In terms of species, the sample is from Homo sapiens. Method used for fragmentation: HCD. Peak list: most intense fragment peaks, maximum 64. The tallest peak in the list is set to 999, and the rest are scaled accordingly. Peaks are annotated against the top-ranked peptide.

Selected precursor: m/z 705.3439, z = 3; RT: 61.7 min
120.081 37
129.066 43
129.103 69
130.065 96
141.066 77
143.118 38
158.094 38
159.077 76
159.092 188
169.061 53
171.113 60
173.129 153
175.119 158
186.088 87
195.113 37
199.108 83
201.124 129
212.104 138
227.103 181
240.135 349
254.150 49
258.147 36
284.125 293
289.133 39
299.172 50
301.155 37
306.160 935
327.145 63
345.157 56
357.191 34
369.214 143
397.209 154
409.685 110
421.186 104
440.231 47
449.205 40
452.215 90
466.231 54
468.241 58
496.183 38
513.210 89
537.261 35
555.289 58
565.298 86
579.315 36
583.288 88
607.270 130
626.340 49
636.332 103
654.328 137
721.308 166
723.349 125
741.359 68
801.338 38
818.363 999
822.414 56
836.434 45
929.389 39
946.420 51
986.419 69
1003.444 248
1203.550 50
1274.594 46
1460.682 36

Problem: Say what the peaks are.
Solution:
- b2-H2O, 141.066
- int(GL-CO), 143.118
- y1-NH3, 158.094
- b2, 159.077
- immonium W, 159.092
- int(GL), 171.113
- int(SL-CO), 173.129
- y1, 175.119
- int(GQ), 186.088
- int(PE-CO), 199.108
- int(SL), 201.124
- int(PN), 212.104
- int(PE), 227.103
- b3-H2O, 240.135
- b3, 258.147
- int(PEG), 284.125
- y2-NH3, 289.133
- int(LGQ), 299.172
- y2, 306.160
- int(WAS-H2O), 327.145
- int(WAS), 345.157
- int(GLW), 357.191
- int(PEGL), 397.209
- y6²⁺, 409.685
- y3, 421.186
- b5-H2O, 466.231
- int(PNWD), 513.210
- int(PEGLW), 583.288
- y4, 607.270
- b7-H2O, 636.332
- int(PEGLWA), 654.328
- y5, 721.308
- y6-NH3, 801.338
- y6, 818.363
- b8-H2O, 822.414
- y7-NH3, 929.389
- y7, 946.420
- y8-NH3, 986.419
- y8, 1003.444
- y10, 1203.550
- y11, 1274.594
- y12, 1460.682

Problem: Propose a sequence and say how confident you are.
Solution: ASVPEGLWASLGQPNWDMR
ID confidence: almost certain, 99%
Other possibilities: none close

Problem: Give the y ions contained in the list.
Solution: y1, y2, y3, y4, y5, y6, y7, y8, y10, y11 and y12.

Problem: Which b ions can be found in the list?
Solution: b2 and b3.